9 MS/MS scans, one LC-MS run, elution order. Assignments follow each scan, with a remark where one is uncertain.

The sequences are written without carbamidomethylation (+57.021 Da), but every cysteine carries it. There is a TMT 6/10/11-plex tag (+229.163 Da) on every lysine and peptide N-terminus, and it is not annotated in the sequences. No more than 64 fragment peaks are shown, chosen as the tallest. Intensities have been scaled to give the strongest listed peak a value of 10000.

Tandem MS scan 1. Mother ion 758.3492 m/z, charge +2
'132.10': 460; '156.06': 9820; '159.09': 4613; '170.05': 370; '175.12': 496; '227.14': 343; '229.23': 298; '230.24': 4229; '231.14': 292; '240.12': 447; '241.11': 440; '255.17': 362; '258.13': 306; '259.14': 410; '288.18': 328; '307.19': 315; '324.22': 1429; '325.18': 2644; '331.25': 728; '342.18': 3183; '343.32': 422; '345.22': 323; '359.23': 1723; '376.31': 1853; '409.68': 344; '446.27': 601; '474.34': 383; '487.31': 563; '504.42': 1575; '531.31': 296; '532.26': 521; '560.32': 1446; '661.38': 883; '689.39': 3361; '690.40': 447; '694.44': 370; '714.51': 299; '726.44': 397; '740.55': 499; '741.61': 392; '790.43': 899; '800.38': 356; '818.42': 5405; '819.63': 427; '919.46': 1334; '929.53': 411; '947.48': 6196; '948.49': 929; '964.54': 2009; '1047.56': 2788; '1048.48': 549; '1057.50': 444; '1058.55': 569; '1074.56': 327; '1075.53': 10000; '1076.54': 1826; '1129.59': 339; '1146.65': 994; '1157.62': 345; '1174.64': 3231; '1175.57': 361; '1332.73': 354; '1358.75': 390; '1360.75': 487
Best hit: ESNEEEQVWH
Confidence: almost certain
PTMs: only the fixed ones
Explained intensity: 76%
Neutral mass: 1514.684 Da
Matched peaks:
'132.10': 460 none; '156.06': 9820 y1+; '159.09': 4613 immonium W; '170.05': 370 none; '175.12': 496 none; '227.14': 343 none; '229.23': 298 none; '230.24': 4229 none; '231.14': 292 none; '240.12': 447 none; '241.11': 440 none; '255.17': 362 none; '258.13': 306 none; '259.14': 410 none; '288.18': 328 none; '307.19': 315 none; '324.22': 1429 y2-H2O+; '325.18': 2644 y2-NH3+; '331.25': 728 a1+; '342.18': 3183 y2+; '343.32': 422 none; '345.22': 323 none; '359.23': 1723 b1+; '376.31': 1853 none; '409.68': 344 none; '446.27': 601 b2+; '474.34': 383 none; '487.31': 563 none; '504.42': 1575 none; '531.31': 296 none; '532.26': 521 a3+; '560.32': 1446 b3+; '661.38': 883 a4+; '689.39': 3361 b4+; '690.40': 447 b4+ M+1; '694.44': 370 none; '714.51': 299 none; '726.44': 397 none; '740.55': 499 none; '741.61': 392 none; '790.43': 899 a5+; '800.38': 356 b5-H2O+; '818.42': 5405 b5+; '819.63': 427 none; '919.46': 1334 a6+; '929.53': 411 b6-H2O+; '947.48': 6196 b6+; '948.49': 929 b6+ M+1; '964.54': 2009 none; '1047.56': 2788 a7+; '1048.48': 549 none; '1057.50': 444 b7-H2O+; '1058.55': 569 b7-NH3+; '1074.56': 327 none; '1075.53': 10000 b7+; '1076.54': 1826 b7+ M+1; '1129.59': 339 none; '1146.65': 994 a8+; '1157.62': 345 none; '1174.64': 3231 b8+; '1175.57': 361 b8+ M+1; '1332.73': 354 a9+; '1358.75': 390 none; '1360.75': 487 b9+

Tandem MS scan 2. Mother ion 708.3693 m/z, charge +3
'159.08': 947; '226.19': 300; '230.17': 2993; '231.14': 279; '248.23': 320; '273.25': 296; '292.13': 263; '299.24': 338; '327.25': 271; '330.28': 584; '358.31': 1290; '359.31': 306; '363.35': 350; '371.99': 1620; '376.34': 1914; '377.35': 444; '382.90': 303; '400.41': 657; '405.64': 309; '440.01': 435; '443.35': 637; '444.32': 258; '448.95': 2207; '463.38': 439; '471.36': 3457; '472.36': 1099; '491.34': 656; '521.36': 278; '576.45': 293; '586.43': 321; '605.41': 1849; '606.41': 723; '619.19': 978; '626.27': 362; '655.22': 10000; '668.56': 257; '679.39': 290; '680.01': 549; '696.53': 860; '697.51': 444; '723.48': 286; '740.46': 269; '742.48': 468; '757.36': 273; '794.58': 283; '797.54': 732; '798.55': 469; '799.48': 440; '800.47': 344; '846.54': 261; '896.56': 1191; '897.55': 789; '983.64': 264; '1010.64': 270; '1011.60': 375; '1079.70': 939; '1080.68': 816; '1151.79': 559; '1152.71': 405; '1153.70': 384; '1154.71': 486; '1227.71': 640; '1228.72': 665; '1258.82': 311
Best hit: GAIPQTWEDPGHNDK
Confidence: almost certain
PTMs: only the fixed ones
Explained intensity: 66%
Neutral mass: 2122.086 Da
Matched peaks:
'159.08': 947 immonium W; '226.19': 300 none; '230.17': 2993 none; '231.14': 279 none; '248.23': 320 none; '273.25': 296 none; '292.13': 263 none; '299.24': 338 none; '327.25': 271 none; '330.28': 584 a2+; '358.31': 1290 b2+; '359.31': 306 none; '363.35': 350 none; '371.99': 1620 y4++; '376.34': 1914 y1+; '377.35': 444 y1+ M+1; '382.90': 303 none; '400.41': 657 y5++; '405.64': 309 none; '440.01': 435 none; '443.35': 637 a3+; '444.32': 258 none; '448.95': 2207 y6++; '463.38': 439 none; '471.36': 3457 b3+; '472.36': 1099 b3+ M+1; '491.34': 656 y2+; '521.36': 278 none; '576.45': 293 none; '586.43': 321 none; '605.41': 1849 y3+; '606.41': 723 y3+ M+1; '619.19': 978 none; '626.27': 362 none; '655.22': 10000 y9-H2O++ or y9-NH3++; '668.56': 257 none; '679.39': 290 none; '680.01': 549 none; '696.53': 860 b5+; '697.51': 444 b5+ M+1; '723.48': 286 none; '740.46': 269 none; '742.48': 468 y4+; '757.36': 273 none; '794.58': 283 none; '797.54': 732 b6+; '798.55': 469 b6+ M+1; '799.48': 440 none; '800.47': 344 none; '846.54': 261 none; '896.56': 1191 y6+; '897.55': 789 y6+ M+1; '983.64': 264 b7+; '1010.64': 270 none; '1011.60': 375 y7+; '1079.70': 939 none; '1080.68': 816 none; '1151.79': 559 none; '1152.71': 405 none; '1153.70': 384 none; '1154.71': 486 none; '1227.71': 640 b9+; '1228.72': 665 none; '1258.82': 311 none

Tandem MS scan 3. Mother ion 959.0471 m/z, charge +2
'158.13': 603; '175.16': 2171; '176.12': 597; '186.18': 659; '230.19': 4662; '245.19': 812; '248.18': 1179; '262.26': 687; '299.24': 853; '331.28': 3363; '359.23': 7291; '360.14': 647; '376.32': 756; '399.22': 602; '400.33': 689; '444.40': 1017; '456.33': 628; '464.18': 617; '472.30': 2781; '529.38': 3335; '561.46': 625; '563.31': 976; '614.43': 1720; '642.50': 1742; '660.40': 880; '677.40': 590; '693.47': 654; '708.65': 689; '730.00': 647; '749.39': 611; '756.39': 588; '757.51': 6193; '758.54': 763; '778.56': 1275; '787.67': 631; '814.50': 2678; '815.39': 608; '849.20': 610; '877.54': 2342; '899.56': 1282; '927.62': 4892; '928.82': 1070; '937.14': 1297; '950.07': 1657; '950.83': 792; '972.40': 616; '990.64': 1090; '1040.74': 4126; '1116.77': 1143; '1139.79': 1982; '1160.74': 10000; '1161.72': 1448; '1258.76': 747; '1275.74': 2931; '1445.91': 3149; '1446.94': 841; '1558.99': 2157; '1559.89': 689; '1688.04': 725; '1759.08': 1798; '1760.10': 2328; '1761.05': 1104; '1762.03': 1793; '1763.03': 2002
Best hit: ELGIDGLIVTNTTVSR
Confidence: almost certain
PTMs: only the fixed ones
Explained intensity: 73%
Neutral mass: 1916.080 Da
Matched peaks:
'158.13': 603 y1-NH3+; '175.16': 2171 y1+; '176.12': 597 none; '186.18': 659 none; '230.19': 4662 none; '245.19': 812 y2-NH3+; '248.18': 1179 none; '262.26': 687 y2+; '299.24': 853 none; '331.28': 3363 a1+; '359.23': 7291 b1+; '360.14': 647 b1+ M+1; '376.32': 756 none; '399.22': 602 none; '400.33': 689 none; '444.40': 1017 a2+; '456.33': 628 none; '464.18': 617 none; '472.30': 2781 b2+; '529.38': 3335 b3+; '561.46': 625 none; '563.31': 976 y5+; '614.43': 1720 a4+; '642.50': 1742 b4+; '660.40': 880 y6-NH3+; '677.40': 590 y6+; '693.47': 654 none; '708.65': 689 none; '730.00': 647 none; '749.39': 611 none; '756.39': 588 none; '757.51': 6193 b5+; '758.54': 763 b5+ M+1; '778.56': 1275 y7+; '787.67': 631 none; '814.50': 2678 b6+; '815.39': 608 b6+ M+1; '849.20': 610 none; '877.54': 2342 y8+; '899.56': 1282 a7+; '927.62': 4892 b7+; '928.82': 1070 b7+ M+1; '937.14': 1297 none; '950.07': 1657 prec-H2O++; '950.83': 792 none; '972.40': 616 none; '990.64': 1090 y9+; '1040.74': 4126 b8+; '1116.77': 1143 none; '1139.79': 1982 b9+; '1160.74': 10000 y11+; '1161.72': 1448 y11+ M+1; '1258.76': 747 y12-NH3+; '1275.74': 2931 y12+; '1445.91': 3149 y14+; '1446.94': 841 y14+ M+1; '1558.99': 2157 y15+; '1559.89': 689 y15+ M+1; '1688.04': 725 none; '1759.08': 1798 none; '1760.10': 2328 none; '1761.05': 1104 none; '1762.03': 1793 none; '1763.03': 2002 none

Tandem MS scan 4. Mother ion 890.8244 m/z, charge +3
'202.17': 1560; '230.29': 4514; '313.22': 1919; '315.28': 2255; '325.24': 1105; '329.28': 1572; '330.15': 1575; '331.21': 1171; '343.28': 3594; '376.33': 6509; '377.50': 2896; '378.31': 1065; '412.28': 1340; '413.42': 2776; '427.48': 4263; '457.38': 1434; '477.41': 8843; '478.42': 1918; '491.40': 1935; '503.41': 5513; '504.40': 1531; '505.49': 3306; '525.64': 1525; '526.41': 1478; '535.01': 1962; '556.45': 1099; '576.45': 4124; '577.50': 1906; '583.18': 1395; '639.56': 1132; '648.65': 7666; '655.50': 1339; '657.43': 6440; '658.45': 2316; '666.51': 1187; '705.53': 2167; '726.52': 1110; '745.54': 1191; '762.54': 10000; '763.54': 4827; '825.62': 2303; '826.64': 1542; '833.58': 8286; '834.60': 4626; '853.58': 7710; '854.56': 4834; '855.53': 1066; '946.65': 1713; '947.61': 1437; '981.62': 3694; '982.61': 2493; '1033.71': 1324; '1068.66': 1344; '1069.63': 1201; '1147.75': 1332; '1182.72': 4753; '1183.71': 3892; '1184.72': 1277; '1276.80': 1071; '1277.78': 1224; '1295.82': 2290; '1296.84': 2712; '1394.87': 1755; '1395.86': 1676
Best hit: ICPGPVQSNIVENSLAGEVTK
Confidence: almost certain
PTMs: only the fixed ones
Explained intensity: 73%
Neutral mass: 2669.451 Da
Matched peaks:
'202.17': 1560 none; '230.29': 4514 none; '313.22': 1919 none; '315.28': 2255 a1+; '325.24': 1105 none; '329.28': 1572 b4++; '330.15': 1575 none; '331.21': 1171 none; '343.28': 3594 b1+; '376.33': 6509 y1+; '377.50': 2896 none; '378.31': 1065 none; '412.28': 1340 none; '413.42': 2776 none; '427.48': 4263 b6++; '457.38': 1434 none; '477.41': 8843 y2+; '478.42': 1918 y2+ M+1; '491.40': 1935 none; '503.41': 5513 b2+; '504.40': 1531 b2+ M+1; '505.49': 3306 none; '525.64': 1525 none; '526.41': 1478 none; '535.01': 1962 b8++; '556.45': 1099 none; '576.45': 4124 y3+; '577.50': 1906 y3+ M+1; '583.18': 1395 none; '639.56': 1132 none; '648.65': 7666 b10++; '655.50': 1339 none; '657.43': 6440 b4+; '658.45': 2316 b4+ M+1; '666.51': 1187 none; '705.53': 2167 y4+; '726.52': 1110 a5+; '745.54': 1191 none; '762.54': 10000 y5+; '763.54': 4827 y5+ M+1; '825.62': 2303 none; '826.64': 1542 none; '833.58': 8286 y6+; '834.60': 4626 y6+ M+1; '853.58': 7710 b6+; '854.56': 4834 b6+ M+1; '855.53': 1066 none; '946.65': 1713 y7+; '947.61': 1437 none; '981.62': 3694 b7+; '982.61': 2493 b7+ M+1; '1033.71': 1324 y8+; '1068.66': 1344 b8+; '1069.63': 1201 none; '1147.75': 1332 y9+; '1182.72': 4753 b9+; '1183.71': 3892 b9+ M+1; '1184.72': 1277 none; '1276.80': 1071 y10+; '1277.78': 1224 b10-H2O+; '1295.82': 2290 b10+; '1296.84': 2712 none; '1394.87': 1755 b11+; '1395.86': 1676 b11+ M+1

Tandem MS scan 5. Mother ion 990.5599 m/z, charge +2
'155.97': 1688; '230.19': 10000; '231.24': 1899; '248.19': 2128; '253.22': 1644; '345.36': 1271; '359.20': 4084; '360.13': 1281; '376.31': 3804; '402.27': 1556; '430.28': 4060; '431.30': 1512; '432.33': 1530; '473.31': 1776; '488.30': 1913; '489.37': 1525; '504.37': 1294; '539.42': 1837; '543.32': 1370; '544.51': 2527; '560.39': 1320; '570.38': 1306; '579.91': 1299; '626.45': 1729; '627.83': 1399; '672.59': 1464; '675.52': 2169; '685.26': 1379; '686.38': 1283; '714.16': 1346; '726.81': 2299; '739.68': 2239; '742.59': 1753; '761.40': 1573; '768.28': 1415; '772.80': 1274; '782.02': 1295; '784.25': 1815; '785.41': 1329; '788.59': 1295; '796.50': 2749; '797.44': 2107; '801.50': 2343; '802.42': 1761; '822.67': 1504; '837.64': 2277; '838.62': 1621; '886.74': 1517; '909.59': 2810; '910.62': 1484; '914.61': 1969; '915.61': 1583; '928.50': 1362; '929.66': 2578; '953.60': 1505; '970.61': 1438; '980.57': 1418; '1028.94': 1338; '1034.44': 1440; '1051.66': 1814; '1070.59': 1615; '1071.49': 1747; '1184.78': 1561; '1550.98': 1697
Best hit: EAPASGWAALGLSYK with an M+1 precursor
Confidence: almost certain
PTMs: only the fixed ones
Explained intensity: 29%
Neutral mass: 1979.105 Da (M+1 peak)
Matched peaks:
'155.97': 1688 none; '230.19': 10000 none; '231.24': 1899 none; '248.19': 2128 none; '253.22': 1644 none; '345.36': 1271 none; '359.20': 4084 b1+; '360.13': 1281 b1+ M+1; '376.31': 3804 y1+; '402.27': 1556 a2+; '430.28': 4060 b2+; '431.30': 1512 b2+ M+1; '432.33': 1530 none; '473.31': 1776 none; '488.30': 1913 none; '489.37': 1525 none; '504.37': 1294 none; '539.42': 1837 y2+; '543.32': 1370 none; '544.51': 2527 none; '560.39': 1320 none; '570.38': 1306 a4+; '579.91': 1299 none; '626.45': 1729 y3+; '627.83': 1399 none; '672.59': 1464 none; '675.52': 2169 none; '685.26': 1379 b5+; '686.38': 1283 none; '714.16': 1346 none; '726.81': 2299 none; '739.68': 2239 none; '742.59': 1753 none; '761.40': 1573 none; '768.28': 1415 none; '772.80': 1274 none; '782.02': 1295 none; '784.25': 1815 none; '785.41': 1329 none; '788.59': 1295 none; '796.50': 2749 y5+; '797.44': 2107 none; '801.50': 2343 none; '802.42': 1761 none; '822.67': 1504 none; '837.64': 2277 none; '838.62': 1621 none; '886.74': 1517 none; '909.59': 2810 y6+; '910.62': 1484 y6+ M+1; '914.61': 1969 none; '915.61': 1583 none; '928.50': 1362 b7+; '929.66': 2578 none; '953.60': 1505 none; '970.61': 1438 none; '980.57': 1418 y7+; '1028.94': 1338 none; '1034.44': 1440 none; '1051.66': 1814 y8+; '1070.59': 1615 b9+; '1071.49': 1747 none; '1184.78': 1561 none; '1550.98': 1697 none

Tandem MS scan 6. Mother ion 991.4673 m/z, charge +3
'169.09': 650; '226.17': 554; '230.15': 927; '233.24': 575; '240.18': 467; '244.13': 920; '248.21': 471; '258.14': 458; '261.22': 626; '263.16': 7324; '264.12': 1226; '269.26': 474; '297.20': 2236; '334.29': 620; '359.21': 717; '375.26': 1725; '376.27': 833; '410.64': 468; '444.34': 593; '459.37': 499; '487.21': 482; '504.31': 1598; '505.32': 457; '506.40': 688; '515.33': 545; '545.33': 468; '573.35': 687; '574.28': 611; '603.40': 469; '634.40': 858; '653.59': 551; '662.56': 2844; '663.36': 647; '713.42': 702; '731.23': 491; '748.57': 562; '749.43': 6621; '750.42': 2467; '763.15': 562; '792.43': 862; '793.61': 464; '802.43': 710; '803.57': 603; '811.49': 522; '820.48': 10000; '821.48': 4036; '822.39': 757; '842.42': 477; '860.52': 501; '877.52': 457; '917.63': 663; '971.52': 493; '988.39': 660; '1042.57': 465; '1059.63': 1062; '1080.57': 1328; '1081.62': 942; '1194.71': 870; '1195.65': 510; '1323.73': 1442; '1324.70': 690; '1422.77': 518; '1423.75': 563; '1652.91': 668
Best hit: EFQDAPYNEVTGAPAQFEGTEQAPF
Confidence: almost certain
PTMs: only the fixed ones
Explained intensity: 62%
Neutral mass: 2971.380 Da
Matched peaks:
'169.09': 650 none; '226.17': 554 none; '230.15': 927 none; '233.24': 575 none; '240.18': 467 none; '244.13': 920 none; '248.21': 471 none; '258.14': 458 none; '261.22': 626 none; '263.16': 7324 y2+; '264.12': 1226 none; '269.26': 474 none; '297.20': 2236 none; '334.29': 620 y3+; '359.21': 717 b1+; '375.26': 1725 b4++; '376.27': 833 none; '410.64': 468 none; '444.34': 593 y4-H2O+; '459.37': 499 none; '487.21': 482 none; '504.31': 1598 none; '505.32': 457 none; '506.40': 688 b2+; '515.33': 545 none; '545.33': 468 none; '573.35': 687 y5-H2O+; '574.28': 611 none; '603.40': 469 none; '634.40': 858 b3+; '653.59': 551 none; '662.56': 2844 b9++; '663.36': 647 none; '713.42': 702 none; '731.23': 491 none; '748.57': 562 none; '749.43': 6621 y7+ or b4+; '750.42': 2467 none; '763.15': 562 none; '792.43': 862 a5+; '793.61': 464 none; '802.43': 710 b5-H2O+; '803.57': 603 none; '811.49': 522 none; '820.48': 10000 b5+; '821.48': 4036 b5+ M+1; '822.39': 757 none; '842.42': 477 none; '860.52': 501 y8-H2O+; '877.52': 457 none; '917.63': 663 b6+; '971.52': 493 none; '988.39': 660 none; '1042.57': 465 none; '1059.63': 1062 none; '1080.57': 1328 b7+; '1081.62': 942 b7+ M+1; '1194.71': 870 b8+; '1195.65': 510 b8+ M+1; '1323.73': 1442 b9+; '1324.70': 690 b9+ M+1; '1422.77': 518 b10+; '1423.75': 563 b10+ M+1; '1652.91': 668 none

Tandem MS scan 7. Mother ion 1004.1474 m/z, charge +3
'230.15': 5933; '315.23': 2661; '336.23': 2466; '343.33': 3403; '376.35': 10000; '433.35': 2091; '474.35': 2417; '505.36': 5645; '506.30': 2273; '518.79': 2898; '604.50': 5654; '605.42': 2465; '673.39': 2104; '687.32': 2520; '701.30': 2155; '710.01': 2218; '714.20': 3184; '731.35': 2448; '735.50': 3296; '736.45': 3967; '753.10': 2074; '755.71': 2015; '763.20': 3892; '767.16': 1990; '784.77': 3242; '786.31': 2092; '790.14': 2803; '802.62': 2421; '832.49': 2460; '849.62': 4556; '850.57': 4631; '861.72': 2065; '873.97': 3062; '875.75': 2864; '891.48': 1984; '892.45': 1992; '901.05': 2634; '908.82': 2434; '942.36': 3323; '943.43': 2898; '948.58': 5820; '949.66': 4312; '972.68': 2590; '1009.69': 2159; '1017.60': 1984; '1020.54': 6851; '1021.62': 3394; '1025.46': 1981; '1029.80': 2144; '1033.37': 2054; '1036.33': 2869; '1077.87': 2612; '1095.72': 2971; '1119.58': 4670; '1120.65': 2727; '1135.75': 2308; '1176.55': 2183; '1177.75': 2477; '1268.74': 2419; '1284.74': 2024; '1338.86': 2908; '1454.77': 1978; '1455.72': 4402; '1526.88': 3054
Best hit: IMQSS(+27.99)SEVGYDAM(+15.99)AGDFVNMVEK
Confidence: about even
Could also be: IMQS(+27.99)SSEVGYDAM(+15.99)AGDFVNMVEK - about even; IMQSSS(+27.99)EVGYDAM(+15.99)AGDFVNMVEK - less likely
Positional isomers that this scan does not fully resolve.
Neutral mass: 3009.420 Da
Matched peaks (first sequence):
'230.15': 5933 none; '315.23': 2661 a1+; '336.23': 2466 none; '343.33': 3403 b1+; '376.35': 10000 y1+; '433.35': 2091 none; '474.35': 2417 b2+; '505.36': 5645 y2+; '506.30': 2273 y2+ M+1; '518.79': 2898 none; '604.50': 5654 y3+; '605.42': 2465 y3+ M+1; '673.39': 2104 none; '687.32': 2520 none; '701.30': 2155 none; '710.01': 2218 none; '714.20': 3184 none; '731.35': 2448 none; '735.50': 3296 y4+; '736.45': 3967 none; '753.10': 2074 none; '755.71': 2015 none; '763.20': 3892 b12++; '767.16': 1990 none; '784.77': 3242 none; '786.31': 2092 none; '790.14': 2803 none; '802.62': 2421 none; '832.49': 2460 y5-NH3+; '849.62': 4556 y5+; '850.57': 4631 none; '861.72': 2065 none; '873.97': 3062 none; '875.75': 2864 none; '891.48': 1984 b6+; '892.45': 1992 none; '901.05': 2634 b15++; '908.82': 2434 none; '942.36': 3323 none; '943.43': 2898 none; '948.58': 5820 y6+; '949.66': 4312 y6+ M+1; '972.68': 2590 none; '1009.69': 2159 none; '1017.60': 1984 none; '1020.54': 6851 b7+; '1021.62': 3394 b7+ M+1; '1025.46': 1981 none; '1029.80': 2144 none; '1033.37': 2054 none; '1036.33': 2869 none; '1077.87': 2612 none; '1095.72': 2971 y7+; '1119.58': 4670 b8+; '1120.65': 2727 b8+ M+1; '1135.75': 2308 none; '1176.55': 2183 b9+; '1177.75': 2477 none; '1268.74': 2419 none; '1284.74': 2024 none; '1338.86': 2908 y10+; '1454.77': 1978 b11+; '1455.72': 4402 none; '1526.88': 3054 none

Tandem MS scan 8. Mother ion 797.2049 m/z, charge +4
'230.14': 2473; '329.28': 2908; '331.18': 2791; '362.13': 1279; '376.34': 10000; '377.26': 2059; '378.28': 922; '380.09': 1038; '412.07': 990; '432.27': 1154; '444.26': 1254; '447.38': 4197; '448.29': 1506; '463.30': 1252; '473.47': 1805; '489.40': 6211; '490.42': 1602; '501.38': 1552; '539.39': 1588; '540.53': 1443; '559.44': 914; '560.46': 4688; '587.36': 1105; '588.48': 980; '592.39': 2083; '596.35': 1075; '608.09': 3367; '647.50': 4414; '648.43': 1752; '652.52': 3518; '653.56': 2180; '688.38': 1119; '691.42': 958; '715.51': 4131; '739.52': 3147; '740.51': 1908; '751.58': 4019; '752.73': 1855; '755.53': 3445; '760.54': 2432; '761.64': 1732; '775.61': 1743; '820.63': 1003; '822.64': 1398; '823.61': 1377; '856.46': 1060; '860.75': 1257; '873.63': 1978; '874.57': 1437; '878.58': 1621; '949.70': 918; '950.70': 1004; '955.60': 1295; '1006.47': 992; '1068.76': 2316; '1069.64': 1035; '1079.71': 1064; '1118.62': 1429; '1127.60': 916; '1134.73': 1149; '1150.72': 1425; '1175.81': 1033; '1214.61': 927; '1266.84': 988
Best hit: VPILVAQEGESSQQLNDSSVIISALK with an M+2 precursor
Confidence: almost certain
PTMs: only the fixed ones
Explained intensity: 43%
Neutral mass: 3184.790 Da (M+2 peak)
Matched peaks:
'230.14': 2473 none; '329.28': 2908 b1+; '331.18': 2791 none; '362.13': 1279 none; '376.34': 10000 y1+; '377.26': 2059 y1+ M+1; '378.28': 922 none; '380.09': 1038 none; '412.07': 990 none; '432.27': 1154 none; '444.26': 1254 none; '447.38': 4197 none; '448.29': 1506 none; '463.30': 1252 none; '473.47': 1805 none; '489.40': 6211 y2+; '490.42': 1602 y2+ M+1; '501.38': 1552 none; '539.39': 1588 b3+; '540.53': 1443 none; '559.44': 914 none; '560.46': 4688 y3+; '587.36': 1105 none; '588.48': 980 none; '592.39': 2083 none; '596.35': 1075 none; '608.09': 3367 none; '647.50': 4414 y4+; '648.43': 1752 y4+ M+1; '652.52': 3518 b4+; '653.56': 2180 none; '688.38': 1119 none; '691.42': 958 none; '715.51': 4131 none; '739.52': 3147 none; '740.51': 1908 none; '751.58': 4019 b5+; '752.73': 1855 b5+ M+1; '755.53': 3445 none; '760.54': 2432 y5+; '761.64': 1732 none; '775.61': 1743 b13-H2O++; '820.63': 1003 none; '822.64': 1398 b6+; '823.61': 1377 none; '856.46': 1060 none; '860.75': 1257 none; '873.63': 1978 y6+; '874.57': 1437 none; '878.58': 1621 none; '949.70': 918 none; '950.70': 1004 b7+; '955.60': 1295 none; '1006.47': 992 none; '1068.76': 2316 none; '1069.64': 1035 none; '1079.71': 1064 b8+; '1118.62': 1429 none; '1127.60': 916 none; '1134.73': 1149 none; '1150.72': 1425 none; '1175.81': 1033 none; '1214.61': 927 none; '1266.84': 988 y22++

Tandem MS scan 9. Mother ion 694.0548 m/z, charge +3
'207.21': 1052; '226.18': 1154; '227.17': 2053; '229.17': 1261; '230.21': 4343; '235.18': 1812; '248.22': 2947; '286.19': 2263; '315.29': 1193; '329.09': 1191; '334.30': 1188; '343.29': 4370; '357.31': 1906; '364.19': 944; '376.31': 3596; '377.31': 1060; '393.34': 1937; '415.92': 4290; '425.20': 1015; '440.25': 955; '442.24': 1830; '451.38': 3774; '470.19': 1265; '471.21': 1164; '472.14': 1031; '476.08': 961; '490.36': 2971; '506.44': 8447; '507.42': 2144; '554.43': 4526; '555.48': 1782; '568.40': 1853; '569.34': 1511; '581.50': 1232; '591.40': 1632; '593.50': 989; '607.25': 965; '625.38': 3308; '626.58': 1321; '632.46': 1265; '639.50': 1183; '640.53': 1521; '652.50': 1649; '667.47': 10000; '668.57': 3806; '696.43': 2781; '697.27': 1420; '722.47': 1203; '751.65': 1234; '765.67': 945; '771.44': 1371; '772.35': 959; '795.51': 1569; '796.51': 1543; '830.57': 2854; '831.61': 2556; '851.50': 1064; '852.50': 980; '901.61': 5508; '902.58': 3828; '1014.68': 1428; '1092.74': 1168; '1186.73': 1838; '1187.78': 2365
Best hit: IPNIYAIGDVVAGPMLAH
Confidence: almost certain
PTMs: only the fixed ones
Explained intensity: 45%
Neutral mass: 2079.143 Da
Matched peaks:
'207.21': 1052 none; '226.18': 1154 none; '227.17': 2053 y2+; '229.17': 1261 none; '230.21': 4343 none; '235.18': 1812 none; '248.22': 2947 none; '286.19': 2263 none; '315.29': 1193 a1+; '329.09': 1191 none; '334.30': 1188 none; '343.29': 4370 b1+; '357.31': 1906 none; '364.19': 944 none; '376.31': 3596 none; '377.31': 1060 none; '393.34': 1937 none; '415.92': 4290 b5++; '425.20': 1015 none; '440.25': 955 none; '442.24': 1830 none; '451.38': 3774 b6++; '470.19': 1265 none; '471.21': 1164 none; '472.14': 1031 none; '476.08': 961 none; '490.36': 2971 none; '506.44': 8447 none; '507.42': 2144 none; '554.43': 4526 b3+; '555.48': 1782 b3+ M+1; '568.40': 1853 y5+; '569.34': 1511 none; '581.50': 1232 none; '591.40': 1632 none; '593.50': 989 none; '607.25': 965 none; '625.38': 3308 y6+; '626.58': 1321 none; '632.46': 1265 none; '639.50': 1183 a4+; '640.53': 1521 none; '652.50': 1649 none; '667.47': 10000 b4+; '668.57': 3806 b4+ M+1; '696.43': 2781 y7+; '697.27': 1420 y7+ M+1; '722.47': 1203 none; '751.65': 1234 none; '765.67': 945 none; '771.44': 1371 none; '772.35': 959 none; '795.51': 1569 y8+; '796.51': 1543 none; '830.57': 2854 b5+; '831.61': 2556 none; '851.50': 1064 none; '852.50': 980 none; '901.61': 5508 b6+; '902.58': 3828 b6+ M+1; '1014.68': 1428 b7+; '1092.74': 1168 none; '1186.73': 1838 b9+; '1187.78': 2365 none

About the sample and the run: The specimen is from Homo sapiens. The sample was digested using trypsin. The fragmentation method was HCD, and the measurements were made on Orbitrap Fusion. Fragment m/z values are accurate only to about 0.5.